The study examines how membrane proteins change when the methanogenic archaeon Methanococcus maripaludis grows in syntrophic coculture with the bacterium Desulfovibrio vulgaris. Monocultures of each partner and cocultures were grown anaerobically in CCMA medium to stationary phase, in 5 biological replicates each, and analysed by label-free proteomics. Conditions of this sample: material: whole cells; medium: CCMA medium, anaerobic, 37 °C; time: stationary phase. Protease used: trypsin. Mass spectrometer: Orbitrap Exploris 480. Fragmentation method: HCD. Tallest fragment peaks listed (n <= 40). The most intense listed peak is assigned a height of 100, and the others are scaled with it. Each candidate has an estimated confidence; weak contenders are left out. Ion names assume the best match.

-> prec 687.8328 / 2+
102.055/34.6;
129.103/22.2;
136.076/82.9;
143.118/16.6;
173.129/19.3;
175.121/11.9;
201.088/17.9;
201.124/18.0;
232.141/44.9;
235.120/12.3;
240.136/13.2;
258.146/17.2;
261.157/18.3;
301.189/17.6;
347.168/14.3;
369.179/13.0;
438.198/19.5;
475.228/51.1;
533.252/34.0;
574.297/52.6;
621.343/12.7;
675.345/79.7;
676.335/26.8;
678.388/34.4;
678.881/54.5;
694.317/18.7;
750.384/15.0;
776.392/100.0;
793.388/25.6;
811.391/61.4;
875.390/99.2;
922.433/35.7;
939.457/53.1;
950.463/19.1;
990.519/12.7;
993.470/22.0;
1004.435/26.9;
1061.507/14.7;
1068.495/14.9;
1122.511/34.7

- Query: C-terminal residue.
  R, that is, arginine.

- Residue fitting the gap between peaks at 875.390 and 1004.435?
  The observed gap, 129.045, agrees with the residue mass of glutamate (E), 129.043.

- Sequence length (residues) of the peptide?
  Number of residues: 13.

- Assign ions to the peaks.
  102.06 = Imm-E; 143.12 = a2; 175.12 = y1; 232.14 = y2; 240.14 = b3-H2O; 258.15 = b3; 438.20 = y8^2; 533.25 = y5; 811.39 = y8-CH4SO; 875.39 = y8; 922.43 = b9-NH3; 939.46 = b9; 1004.44 = y9

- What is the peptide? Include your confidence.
  #1 GISIEPNMPGM[+15.9949]GR (highly likely, 95%)
Probable co-eluting peptide: GDPHSSIVEAEYTTVQDGR/3 at m/z 687.66, with 347.17 = y3; 475.23 = y4; 574.30 = y5; 675.35 = y6; 694.32 = b7; 776.39 = y7; 793.39 = b8; 993.47 = b10; 1068.50 = y9; 1122.51 = b11